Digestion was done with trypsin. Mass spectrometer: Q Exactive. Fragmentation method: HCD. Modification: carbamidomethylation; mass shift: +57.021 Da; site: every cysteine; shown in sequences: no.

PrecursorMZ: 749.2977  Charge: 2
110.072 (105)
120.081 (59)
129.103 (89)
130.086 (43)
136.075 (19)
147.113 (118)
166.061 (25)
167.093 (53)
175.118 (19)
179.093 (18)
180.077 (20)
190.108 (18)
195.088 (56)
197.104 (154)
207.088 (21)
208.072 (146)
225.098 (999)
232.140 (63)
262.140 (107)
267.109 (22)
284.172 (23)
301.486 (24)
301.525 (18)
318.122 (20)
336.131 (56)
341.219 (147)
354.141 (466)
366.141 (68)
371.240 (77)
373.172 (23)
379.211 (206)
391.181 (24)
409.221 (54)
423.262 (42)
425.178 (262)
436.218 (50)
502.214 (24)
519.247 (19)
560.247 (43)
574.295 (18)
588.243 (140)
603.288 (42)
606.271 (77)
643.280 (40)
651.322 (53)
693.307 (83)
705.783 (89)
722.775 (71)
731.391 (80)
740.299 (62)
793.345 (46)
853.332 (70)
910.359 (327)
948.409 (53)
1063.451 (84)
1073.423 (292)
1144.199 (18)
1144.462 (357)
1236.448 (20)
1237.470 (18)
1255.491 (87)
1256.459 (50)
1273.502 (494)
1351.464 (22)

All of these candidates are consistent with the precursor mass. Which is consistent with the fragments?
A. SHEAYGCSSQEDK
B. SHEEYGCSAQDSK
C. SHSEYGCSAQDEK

Pick A, SHEAYGCSSQEDK.

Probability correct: 0.99
Interpreted peaks:
- 225.098: b(2)
- 1273.502: y(11)
- 354.141: b(3)
- 1144.462: y(10)
- 910.359: y(8)
- 1073.423: y(9)
- 425.178: b(4)
- 197.104: a(2)
- 588.243: b(5)
- 147.113: y(1)
- 262.140: y(2)
- 110.072: H immonium
- 129.103: y(1)-H2O
- 705.783: y(12)^2
- 1255.491: y(11)-H2O
- 693.307: y(6)
- 606.271: y(5)
- 853.332: y(7)
- 740.299: precursor-H2O^2
- 336.131: b(3)-H2O
- 130.086: y(1)-NH3
- 560.247: a(5)
- 391.181: y(3)
- 502.214: y(4)-NH3
- 373.172: y(3)-H2O
- 267.109: internal-HE
- 207.088: b(2)-H2O
- 1236.448: b(11)
- 136.075: Y immonium
- 519.247: y(4)